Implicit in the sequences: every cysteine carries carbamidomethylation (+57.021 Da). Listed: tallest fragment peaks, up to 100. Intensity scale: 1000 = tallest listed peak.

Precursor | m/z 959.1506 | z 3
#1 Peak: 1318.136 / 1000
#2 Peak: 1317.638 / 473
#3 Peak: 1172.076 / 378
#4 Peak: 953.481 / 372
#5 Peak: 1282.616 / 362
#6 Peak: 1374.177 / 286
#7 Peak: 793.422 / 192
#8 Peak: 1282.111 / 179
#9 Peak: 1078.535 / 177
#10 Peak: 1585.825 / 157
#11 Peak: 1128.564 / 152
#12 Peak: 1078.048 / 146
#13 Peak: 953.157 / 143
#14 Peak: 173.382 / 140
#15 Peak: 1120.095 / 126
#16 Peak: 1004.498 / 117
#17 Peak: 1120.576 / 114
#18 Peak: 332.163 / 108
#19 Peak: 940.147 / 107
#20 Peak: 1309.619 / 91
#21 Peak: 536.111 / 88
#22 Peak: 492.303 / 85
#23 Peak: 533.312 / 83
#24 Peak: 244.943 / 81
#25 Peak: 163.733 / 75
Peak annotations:
m/z 1318.136: y24²⁺+i
m/z 1317.638: y24²⁺
m/z 1172.076: y21²⁺
m/z 953.481: precursor-NH3³⁺
m/z 1282.616: y23²⁺+i
m/z 1374.177: y25²⁺
m/z 793.422: y7
m/z 1282.111: y23²⁺
m/z 1585.825: y14-NH3
m/z 1128.564: y20²⁺
m/z 1078.048: y19²⁺
m/z 953.157: precursor-H2O³⁺
m/z 1004.498: y18²⁺
m/z 533.312: b5
Plausible peptides:
  KLAGYSTFGNFSNRPAEELAAFLSER (90%)
Mods: none
Error: -0.0 ppm
Organism: Ferrimicrobium acidiphilum
Measured neutral mass: 2874.430 Da

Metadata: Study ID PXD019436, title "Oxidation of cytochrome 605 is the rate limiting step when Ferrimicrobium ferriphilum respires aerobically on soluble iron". Source species: Ferrimicrobium acidiphilum DSM 19497. Sample conditions: strain: DSM 19497; material: cells. The peptides come from proteins digested with trypsin. Spectra were acquired by HCD fragmentation; the instrument was Orbitrap Fusion.